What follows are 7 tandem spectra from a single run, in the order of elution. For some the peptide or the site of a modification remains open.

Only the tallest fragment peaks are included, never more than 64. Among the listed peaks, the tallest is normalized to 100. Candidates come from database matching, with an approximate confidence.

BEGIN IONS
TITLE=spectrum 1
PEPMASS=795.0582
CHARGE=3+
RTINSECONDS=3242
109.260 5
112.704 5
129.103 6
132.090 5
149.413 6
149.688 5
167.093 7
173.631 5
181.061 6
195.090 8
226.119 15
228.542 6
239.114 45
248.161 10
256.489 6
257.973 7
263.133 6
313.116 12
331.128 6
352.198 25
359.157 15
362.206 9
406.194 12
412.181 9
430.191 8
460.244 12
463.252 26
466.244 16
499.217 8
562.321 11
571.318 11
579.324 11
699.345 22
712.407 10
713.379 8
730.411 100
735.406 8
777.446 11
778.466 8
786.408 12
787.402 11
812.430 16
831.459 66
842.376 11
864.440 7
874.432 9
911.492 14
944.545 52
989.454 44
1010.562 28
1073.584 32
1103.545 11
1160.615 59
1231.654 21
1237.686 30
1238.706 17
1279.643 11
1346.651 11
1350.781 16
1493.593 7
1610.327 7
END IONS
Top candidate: RVISDSESDIGGSDVEFKPDTK isolated at M+2
Confidence: fairly high
Molecular formula: C100H161N27O40 | Share of listed intensity explained: 12% | Organism: Homo sapiens | Stretches of unproven order: R1-D5, S6-E7, I10-V15, F17-K18, P19-D20, T21-K22
Fragment assignments: 129.103 (y1-H2O+), 248.161 (y2+), 460.244 (y4+), 571.318 (b5+), 735.406 (y6+), 787.402 (b7+), 864.440 (y7+), 874.432 (b8+), 989.454 (b9+)

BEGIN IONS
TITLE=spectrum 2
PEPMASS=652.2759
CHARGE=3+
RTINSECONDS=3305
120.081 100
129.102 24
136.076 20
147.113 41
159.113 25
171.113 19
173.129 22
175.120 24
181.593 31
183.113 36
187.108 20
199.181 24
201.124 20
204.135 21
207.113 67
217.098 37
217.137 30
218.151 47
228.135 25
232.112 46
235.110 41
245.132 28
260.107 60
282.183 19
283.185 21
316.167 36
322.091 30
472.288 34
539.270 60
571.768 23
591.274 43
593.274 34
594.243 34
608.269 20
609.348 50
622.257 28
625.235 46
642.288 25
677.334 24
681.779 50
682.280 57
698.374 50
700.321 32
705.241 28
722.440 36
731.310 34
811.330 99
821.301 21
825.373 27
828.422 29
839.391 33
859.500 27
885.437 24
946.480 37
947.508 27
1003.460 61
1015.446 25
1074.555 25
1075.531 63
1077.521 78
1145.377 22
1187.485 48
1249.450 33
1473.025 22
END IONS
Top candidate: FSVC[Carbamidomethyl]VLGDQQHC[Cysteinyl]DEAK
Confidence: fairly high
Molecular formula: C79H123N23O29S3 | Share of listed intensity explained: 34% | Organism: Homo sapiens | Stretches of unproven order: F1-S2, G7-Q10, H11-E14
Fragment assignments: 120.081 (Imm-F), 129.102 (y1-H2O+), 147.113 (y1+), 201.124 (y2-NH3+), 207.113 (a2+), 217.098 (b2-H2O+), 218.151 (y2+), 235.110 (b2+), 316.167 (b3-H2O+), 593.274 (b5+), 625.235 (y10++), 681.779 (y11++), 682.280 (y11++ 13C), 731.310 (y12++), 811.330 (y13++), 821.301 (y6+), 1249.450 (y10+)

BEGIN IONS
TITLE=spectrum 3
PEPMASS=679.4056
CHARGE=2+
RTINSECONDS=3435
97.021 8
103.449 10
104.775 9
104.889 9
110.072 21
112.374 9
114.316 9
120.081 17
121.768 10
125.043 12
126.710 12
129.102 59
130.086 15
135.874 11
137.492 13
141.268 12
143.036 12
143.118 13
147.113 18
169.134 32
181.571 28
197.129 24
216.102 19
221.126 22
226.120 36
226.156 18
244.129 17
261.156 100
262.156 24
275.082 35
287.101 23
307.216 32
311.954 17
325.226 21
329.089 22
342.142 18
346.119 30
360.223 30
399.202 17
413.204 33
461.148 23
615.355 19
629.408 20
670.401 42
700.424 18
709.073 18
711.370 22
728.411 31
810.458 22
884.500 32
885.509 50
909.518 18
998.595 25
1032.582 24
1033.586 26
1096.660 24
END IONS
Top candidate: KPVFNAAVGLVNK isolated at M+1
Confidence: high
Molecular formula: C63H105N17O16 | Share of listed intensity explained: 54% | Organism: Homo sapiens | Stretches of unproven order: K1-P2, N5-A6, V8-G9
Fragment assignments: 120.081 (Imm-F), 129.102 (y1-H2O+), 130.086 (y1-NH3+), 147.113 (y1+), 169.134 (internal PV-CO), 197.129 (internal PV), 226.156 (b2+), 244.129 (y2-NH3+), 261.156 (y2+), 307.216 (b3-H2O+), 325.226 (b3+), 360.223 (y3+), 629.408 (y6+), 670.401 (precursor-NH3++), 700.424 (y7+), 711.370 (b7-NH3+), 728.411 (b7+), 810.458 (b8-NH3+), 884.500 (b9+), 885.509 (y9+), 1032.582 (y10+), 1033.586 (y10+ 13C), 1096.660 (b11+)

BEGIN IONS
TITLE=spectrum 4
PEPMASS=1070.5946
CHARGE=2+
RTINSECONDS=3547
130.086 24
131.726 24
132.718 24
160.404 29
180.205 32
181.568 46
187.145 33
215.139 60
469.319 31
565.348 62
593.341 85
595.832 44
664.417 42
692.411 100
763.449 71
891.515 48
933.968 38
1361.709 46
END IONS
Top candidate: TLLQHVAQSQTATQTSVVVK isolated at M+1
Confidence: fairly high
Molecular formula: C92H159N27O31 | Share of listed intensity explained: 68% | Organism: Homo sapiens | Stretches of unproven order: T1-L2, L3-H5, S9-K20
Fragment assignments: 130.086 (y1-NH3+), 187.145 (a2+), 215.139 (b2+), 565.348 (a5+), 593.341 (b5+), 664.417 (a6+), 692.411 (b6+), 763.449 (b7+), 891.515 (b8+), 1361.709 (b13-H2O+)

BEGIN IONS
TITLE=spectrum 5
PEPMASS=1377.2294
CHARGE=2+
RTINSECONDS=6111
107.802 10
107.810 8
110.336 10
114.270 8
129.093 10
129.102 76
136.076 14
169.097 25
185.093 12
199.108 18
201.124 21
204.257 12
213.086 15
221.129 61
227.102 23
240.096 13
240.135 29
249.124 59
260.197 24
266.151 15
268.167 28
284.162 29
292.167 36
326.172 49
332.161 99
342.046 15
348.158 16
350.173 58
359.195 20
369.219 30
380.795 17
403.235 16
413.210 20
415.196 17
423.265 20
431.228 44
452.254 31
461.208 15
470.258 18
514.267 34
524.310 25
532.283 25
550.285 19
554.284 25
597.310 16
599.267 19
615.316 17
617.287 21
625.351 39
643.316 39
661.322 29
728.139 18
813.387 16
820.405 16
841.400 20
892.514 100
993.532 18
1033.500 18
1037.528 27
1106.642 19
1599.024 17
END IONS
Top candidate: TFTVTEKPEVIDASELTPAVTTYKL
Confidence: fairly high
Molecular formula: C125H201N27O42 | Share of listed intensity explained: 57% | Organism: Streptococcus sp. | Stretches of unproven order: T1-F2, V4-T5, E6-E9, V10-E15, L16-T17, P18-V20, K24-L25
Fragment assignments: 136.076 (Imm-Y), 169.097 (internal PA), 199.108 (internal TP), 201.124 (internal TV), 221.129 (a2+), 227.102 (internal PE), 249.124 (b2+), 260.197 (y2+), 268.167 (internal PAV), 292.167 (internal YK), 326.172 (internal PEV), 332.161 (b3-H2O+), 350.173 (b3+), 359.195 (internal TEK), 423.265 (y3+), 431.228 (b4-H2O+), 470.258 (internal PAVTT), 524.310 (y4+), 532.283 (b5-H2O+), 550.285 (b5+), 554.284 (internal PEVID), 625.351 (y5+), 661.322 (b6-H2O+), 892.514 (y8+), 1033.500 (b9+), 1106.642 (y10+)

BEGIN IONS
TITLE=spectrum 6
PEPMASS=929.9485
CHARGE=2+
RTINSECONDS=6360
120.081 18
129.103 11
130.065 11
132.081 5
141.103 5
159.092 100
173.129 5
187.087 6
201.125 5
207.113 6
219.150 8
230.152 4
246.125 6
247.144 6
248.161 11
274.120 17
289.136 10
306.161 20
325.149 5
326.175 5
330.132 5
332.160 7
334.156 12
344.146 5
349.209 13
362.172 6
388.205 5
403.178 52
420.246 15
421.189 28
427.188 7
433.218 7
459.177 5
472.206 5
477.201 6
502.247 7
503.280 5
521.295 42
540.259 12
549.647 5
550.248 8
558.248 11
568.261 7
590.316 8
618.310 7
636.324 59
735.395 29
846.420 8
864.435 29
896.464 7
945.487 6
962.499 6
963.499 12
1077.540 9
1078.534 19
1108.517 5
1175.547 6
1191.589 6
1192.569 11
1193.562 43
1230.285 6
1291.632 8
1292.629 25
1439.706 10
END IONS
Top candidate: AYNGAGYGPPSSEVSATTK isolated at M+2
Confidence: low
Also possible: AYNGAGYGPPSSVESATTK isolated at M+2 [very low]
Fragment assignments for the first candidate: 129.103 (y1-H2O+), 207.113 (a2+), 230.152 (y2-H2O+), 248.161 (y2+), 349.209 (y3+), 420.246 (y4+), 735.395 (y7+)

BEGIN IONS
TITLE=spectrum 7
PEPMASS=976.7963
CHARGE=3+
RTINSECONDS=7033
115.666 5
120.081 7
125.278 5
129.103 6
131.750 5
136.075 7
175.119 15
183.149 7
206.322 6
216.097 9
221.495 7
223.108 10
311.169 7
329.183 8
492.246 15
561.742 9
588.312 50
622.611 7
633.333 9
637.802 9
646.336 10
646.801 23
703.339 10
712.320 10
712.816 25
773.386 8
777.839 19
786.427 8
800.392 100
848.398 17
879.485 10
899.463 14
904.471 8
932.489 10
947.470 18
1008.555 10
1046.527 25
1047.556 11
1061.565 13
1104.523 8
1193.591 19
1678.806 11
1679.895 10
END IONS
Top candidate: TDHSTTIDHNVAMMLAQ[Deamidated]LVSDGSPMVR isolated at M+1
Confidence: fairly high
Molecular formula: C121H199N35O43S3 | Share of listed intensity explained: 29% | Organism: Homo sapiens | Stretches of unproven order: T1-T5, T6-N10, V11-A12, L15-L18, S20-D21, G22-V26
Fragment assignments: 175.119 (y1+), 561.742 (b10++), 637.802 (b12-H2O++), 646.336 (y6+), 646.801 (b12++), 712.320 (b13++), 712.816 (b13++ 13C), 777.839 (b14++), 848.398 (y8+), 947.470 (y9+), 1193.591 (y22++)

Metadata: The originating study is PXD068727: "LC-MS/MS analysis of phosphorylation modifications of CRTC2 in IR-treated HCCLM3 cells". Species: Homo sapiens. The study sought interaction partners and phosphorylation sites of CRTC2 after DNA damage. The sample: strain: HCCLM3; material: cells; treatment: ionizing irradiation; extract: CRTC2 pull-down, tryptic digest. Digested with trypsin. The spectra come from Orbitrap Eclipse, and fragmentation was by HCD.